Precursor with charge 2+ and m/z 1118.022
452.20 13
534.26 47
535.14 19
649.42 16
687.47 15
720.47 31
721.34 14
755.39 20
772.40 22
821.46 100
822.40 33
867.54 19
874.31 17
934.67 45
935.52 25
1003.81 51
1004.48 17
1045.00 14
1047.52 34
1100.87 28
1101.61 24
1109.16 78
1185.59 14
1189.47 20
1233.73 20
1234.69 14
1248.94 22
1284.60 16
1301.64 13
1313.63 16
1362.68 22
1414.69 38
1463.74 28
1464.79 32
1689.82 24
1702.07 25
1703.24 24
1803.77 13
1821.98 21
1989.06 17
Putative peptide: NDGKNQDTEDALLTADSAQTK 0.99
Modifications: none
Share of listed intensity explained: 75%
Species: Homo sapiens
Neutral mass: 2234.029 Da
Residues the ladder does not order: N1-D2, G3-D7, D10-A11, S17-T20
Annotated peaks:
ion	m/z
y5	534.26
y6	649.42
y7	720.47
y8	821.46
y9	934.67
y10	1047.52
y12	1233.73
y13	1362.68
y14	1463.74
y19++	1003.81
b7	772.40
b12	1301.64
b13	1414.69
b20++	1045.00
y11-NH3	1101.61
y16-NH3	1689.82
y19-NH3	1989.06
b7-NH3	755.39
b12-NH3	1284.60
prec-H2O++	1109.16
y5 iso1	535.14
y7 iso1	721.34
y8 iso1	822.40
y9 iso1	935.52
y12 iso1	1234.69
y14 iso1	1464.79

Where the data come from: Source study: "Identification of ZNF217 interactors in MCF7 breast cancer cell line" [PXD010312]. Biological source: Homo sapiens. MCF7 cells crosslinked and processed for RIME; immunoprecipitation with anti-ZNF217 antibody (Abcam ab48133), on-bead digestion, LC-MS/MS on LTQ Orbitrap. Sample conditions: strain: MCF7; material: cells; treatment: pull-down with anti-ZNF217 antibody (RIME). Proteins were cut into peptides with trypsin. Spectra were acquired by CID fragmentation; the instrument was LTQ Orbitrap. Fragment m/z values are accurate only to about 0.5.